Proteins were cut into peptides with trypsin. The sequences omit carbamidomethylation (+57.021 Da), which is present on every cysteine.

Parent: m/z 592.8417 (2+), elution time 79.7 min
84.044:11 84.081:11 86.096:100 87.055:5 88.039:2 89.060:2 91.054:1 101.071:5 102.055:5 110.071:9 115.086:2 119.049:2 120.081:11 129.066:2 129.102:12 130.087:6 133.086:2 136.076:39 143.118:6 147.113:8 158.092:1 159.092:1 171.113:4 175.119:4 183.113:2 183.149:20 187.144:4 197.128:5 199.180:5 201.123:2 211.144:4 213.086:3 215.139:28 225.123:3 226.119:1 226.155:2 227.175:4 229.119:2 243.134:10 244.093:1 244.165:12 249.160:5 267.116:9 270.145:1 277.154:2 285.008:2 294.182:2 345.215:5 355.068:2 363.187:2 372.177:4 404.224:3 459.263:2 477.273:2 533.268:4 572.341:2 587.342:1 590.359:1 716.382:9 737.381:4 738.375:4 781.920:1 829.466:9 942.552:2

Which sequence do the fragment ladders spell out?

The neutral mass is 1183.669 Da for the 2+ precursor at m/z 592.8417.

Here is the y series, read from the C-terminus and starting from water plus a proton (19.018):
y1 147.113: +128.095 = K
y2 244.165: +97.052 = P
y3 345.215: +101.050 = T
y5 587.342: +242.127 = maybe E + L/I, or K + N; order not shown
y6 716.382: +129.040 = E
y7 829.466: +113.084 = L/I
y8 942.552: +113.086 = L/I
Gap from the last y ion to MH+: 242.12 = maybe E + L/I, or K + N; order not shown

From these steps alone: [gap 242.12]LLE[gap 242.127]TPK. Mass does not tell L from I, so L stands for either.

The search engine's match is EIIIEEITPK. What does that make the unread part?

- EI: calculated 242.127, observed 242.12
- EI: calculated 242.127, observed 242.127
Calculated mass 1183.670 Da; observed 1183.669 Da.

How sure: near certain
Interpreted peaks:
84.044: immonium E-18
84.081: immonium K-17
86.096: immonium L/I
102.055: a_1
129.102: y_1-18
130.087: y_1-17
147.113: y_1
199.180: int. II-28
215.139: a_2
225.123: b_2-18
226.155: y_2-18
227.175: int. II
243.134: b_2
244.165: y_2
345.215: y_3
372.177: int. IEE
587.342: y_5
716.382: y_6
829.466: y_7
942.552: y_8